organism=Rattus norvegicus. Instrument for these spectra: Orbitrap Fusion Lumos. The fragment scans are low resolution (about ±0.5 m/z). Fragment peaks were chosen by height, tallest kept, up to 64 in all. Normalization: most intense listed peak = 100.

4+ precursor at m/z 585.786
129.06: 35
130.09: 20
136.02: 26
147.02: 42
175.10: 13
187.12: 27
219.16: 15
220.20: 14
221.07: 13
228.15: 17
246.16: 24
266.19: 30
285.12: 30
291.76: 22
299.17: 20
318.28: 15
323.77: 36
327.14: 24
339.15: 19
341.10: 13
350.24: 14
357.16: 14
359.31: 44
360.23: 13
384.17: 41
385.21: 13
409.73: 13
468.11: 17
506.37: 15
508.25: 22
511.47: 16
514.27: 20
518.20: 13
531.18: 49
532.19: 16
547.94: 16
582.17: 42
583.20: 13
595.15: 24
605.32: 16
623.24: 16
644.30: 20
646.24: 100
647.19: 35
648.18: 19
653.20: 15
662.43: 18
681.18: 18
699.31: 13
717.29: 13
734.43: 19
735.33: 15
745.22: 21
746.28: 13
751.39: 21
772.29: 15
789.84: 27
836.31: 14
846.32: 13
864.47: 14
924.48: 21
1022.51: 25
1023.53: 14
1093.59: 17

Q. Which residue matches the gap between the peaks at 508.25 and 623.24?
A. The gap is 114.99, which matches aspartate (D), residue mass 115.03.

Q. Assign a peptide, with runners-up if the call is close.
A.
- M[+15.9949]HVM[+15.9949]DVQGSTEASAIKDYVVK (0.99)

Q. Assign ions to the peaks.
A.
| m/z | ion |
|---|---|
| 147.02 | y1 +K |
| 246.16 | y2 +V |
| 508.25 | y4 +YV |
| 623.24 | y5 +D |
| 751.39 | y6 +K |
| 864.47 | y7 +I |
| 1022.51 | y9 +SA |
| 1093.59 | y10 +A |
| 662.43 | y12(2+) +TE |
| 285.12 | b2 +M[+15.9949]H |
| 384.17 | b3 +V |
| 531.18 | b4 +M[+15.9949] |
| 266.19 | b4(2+) |
| 646.24 | b5 +D |
| 323.77 | b5(2+) |
| 745.22 | b6 +V |
| 129.06 | y1-18 |
| 228.15 | y2-18 |
| 605.32 | y5-18 |
| 717.29 | a6 |
| 734.43 | y14(2+) or y6-17 |
| 136.02 | Imm-Y |
| 385.21 | b3 13C |
| 532.19 | b4 13C |
| 647.19 | b5 13C |
| 746.28 | b6 13C |
| 1023.53 | y9 13C |